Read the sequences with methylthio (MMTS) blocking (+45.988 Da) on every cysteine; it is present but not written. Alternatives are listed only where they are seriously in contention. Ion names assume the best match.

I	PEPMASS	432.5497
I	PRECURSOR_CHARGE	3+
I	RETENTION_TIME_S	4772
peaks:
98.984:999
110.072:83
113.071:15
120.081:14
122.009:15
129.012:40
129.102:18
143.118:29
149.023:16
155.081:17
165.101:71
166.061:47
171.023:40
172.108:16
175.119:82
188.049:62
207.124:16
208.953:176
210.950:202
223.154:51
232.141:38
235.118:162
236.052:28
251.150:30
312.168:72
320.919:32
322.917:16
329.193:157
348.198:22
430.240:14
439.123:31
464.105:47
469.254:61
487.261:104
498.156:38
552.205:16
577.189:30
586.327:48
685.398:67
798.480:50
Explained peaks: y1 +R (175.119), y2 +G (232.141), y3 +P (329.193), y3²⁺ (165.101), y4 +T (430.240), y5 +G (487.261), y6 +V (586.327), y7 +V (685.398), y8 +I (798.480), b4 (498.156), y3-NH3 (312.168), y5-H2O (469.254), a2 (236.052), immonium H (110.072)
Shortlist:
  NCPHIVVGTPGR, probability 0.99
PTMs: only the fixed ones; Intensity explained: 30%; Cleavages seen: 8 of 11; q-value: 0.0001; Protein: Spliceosome RNA helicase DDX39B (DDX39B, Q13838); Position in protein: 164-175; Order taken from the database: N1-H4

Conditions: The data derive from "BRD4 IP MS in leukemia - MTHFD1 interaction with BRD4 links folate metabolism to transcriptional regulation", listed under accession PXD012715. Sample from Homo sapiens. Recorded for this sample: strain: MV4-11; material: nuclear extract of leukemia cells; treatment: anti-BRD4 pull-down; extract: BRD4 immunopurification, on-bead digest. The digestion used trypsin. The spectra come from Q Exactive, and fragmentation was by HCD.